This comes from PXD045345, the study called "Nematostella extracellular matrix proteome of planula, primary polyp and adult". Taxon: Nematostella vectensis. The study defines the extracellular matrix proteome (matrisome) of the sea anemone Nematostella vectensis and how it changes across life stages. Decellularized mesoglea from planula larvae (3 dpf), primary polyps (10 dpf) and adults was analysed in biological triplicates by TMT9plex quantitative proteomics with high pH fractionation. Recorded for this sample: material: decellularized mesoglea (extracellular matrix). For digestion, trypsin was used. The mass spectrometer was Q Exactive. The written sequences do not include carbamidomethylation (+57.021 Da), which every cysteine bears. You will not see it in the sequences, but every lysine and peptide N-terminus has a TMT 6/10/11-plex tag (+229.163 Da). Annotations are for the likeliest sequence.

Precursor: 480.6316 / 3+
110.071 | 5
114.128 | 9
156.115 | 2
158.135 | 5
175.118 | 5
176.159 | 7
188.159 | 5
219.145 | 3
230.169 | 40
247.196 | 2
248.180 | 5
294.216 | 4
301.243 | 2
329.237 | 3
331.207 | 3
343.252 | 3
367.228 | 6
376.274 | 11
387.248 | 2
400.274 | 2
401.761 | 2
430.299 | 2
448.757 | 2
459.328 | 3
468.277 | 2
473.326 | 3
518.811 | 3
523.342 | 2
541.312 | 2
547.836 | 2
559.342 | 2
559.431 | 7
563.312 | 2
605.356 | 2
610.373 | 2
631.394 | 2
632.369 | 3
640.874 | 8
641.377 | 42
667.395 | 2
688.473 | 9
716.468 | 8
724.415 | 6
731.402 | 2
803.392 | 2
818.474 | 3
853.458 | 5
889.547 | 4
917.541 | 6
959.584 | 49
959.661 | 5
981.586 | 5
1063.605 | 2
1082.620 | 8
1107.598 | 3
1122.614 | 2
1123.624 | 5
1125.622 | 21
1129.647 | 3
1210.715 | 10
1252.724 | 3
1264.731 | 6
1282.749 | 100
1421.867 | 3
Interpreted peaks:
ion	m/z
y(1)	376.27
y(2)	523.34
y(3)	610.37
y(4)	667.40
y(5)	724.42
y(6)	853.46
b(1)²⁺	294.22
b(2)	716.47
b(3)²⁺	387.25
b(5)	917.54
a(1)	559.43
a(2)	688.47
a(5)	889.55
tag ion	230.17
Proposed sequence: KEGGSFK, strong
Mods: only the fixed ones
Formula: C57[13C]12H113N12[15N]3O17
Calculated monoisotopic mass: 1438.8752 Da
Precursor mass error: -1.6 ppm
Matched intensity: 22%
Bonds covered: 6 of 6
From protein: Uncharacterized protein (NEMVEDRAFT_v1g79894, A7RFW5)
Organism: Nematostella vectensis
Observed mass: 1438.873 Da